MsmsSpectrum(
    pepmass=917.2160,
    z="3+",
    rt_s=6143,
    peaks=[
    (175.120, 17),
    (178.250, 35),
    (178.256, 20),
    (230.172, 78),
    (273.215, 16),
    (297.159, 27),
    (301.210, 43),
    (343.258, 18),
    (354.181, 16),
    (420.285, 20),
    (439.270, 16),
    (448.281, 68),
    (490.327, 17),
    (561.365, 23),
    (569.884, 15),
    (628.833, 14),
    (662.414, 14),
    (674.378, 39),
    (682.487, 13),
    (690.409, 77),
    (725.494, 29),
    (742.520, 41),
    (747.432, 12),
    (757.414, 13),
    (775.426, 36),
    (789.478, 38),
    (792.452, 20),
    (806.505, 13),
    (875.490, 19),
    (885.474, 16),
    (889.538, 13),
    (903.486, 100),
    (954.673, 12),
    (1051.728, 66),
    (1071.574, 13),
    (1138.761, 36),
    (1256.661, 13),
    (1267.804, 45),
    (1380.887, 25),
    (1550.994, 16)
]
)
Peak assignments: y1+ +R (175.12), y4+ +PIK[+229.1629] (742.52), y6+ +IV (954.67), y7+ +P (1051.73), y8+ +S (1138.76), y8++ (569.88), y9+ +E (1267.80), y10+ +I (1380.89), y12+ +GL (1550.99), b1+ +[+229.1629]-A (301.21), b2+ +F (448.28), b4+ +PE (674.38), b5+ +T (775.43), b6+ +Q (903.49), b8+ +PA (1071.57), b10+ +QG (1256.66), y4-NH3+ (725.49), y8-NH3++ (561.37), b5-H2O+ (757.41), b6-H2O+ (885.47), a1+ (273.22), a2+ (420.29), a5+ (747.43), a6+ (875.49), internal QPA (297.16), internal PAQG (354.18), whole tag (230.17)
Peptide call: [+229.1629]-AFPETQPAQGLIESPIVPIK[+229.1629]R
P(correct): 99%
Modifications: a TMT 6/10/11-plex tag on the N-terminus and a TMT 6/10/11-plex tag on K20
Elemental formula: C121[13C]8H211N29[15N]2O34
Error: +11.6 ppm
Backbone bonds with an ion: 15 of 20
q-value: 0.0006
Source protein: Probable D-serine dehydratase (dsdA, Q24WR0)
Location: 66-86
Measured neutral mass: 2748.626 Da

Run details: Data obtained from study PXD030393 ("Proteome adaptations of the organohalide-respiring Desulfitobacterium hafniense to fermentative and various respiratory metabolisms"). The sample originates from Desulfitobacterium hafniense DCB-2. Conditions of this sample: strain: DCB-2; material: cells; extract: OFF-Gel peptide fraction; fraction: 07. The protease used was trypsin. The mass spectrometer used was Orbitrap Fusion Lumos, with HCD as the fragmentation method.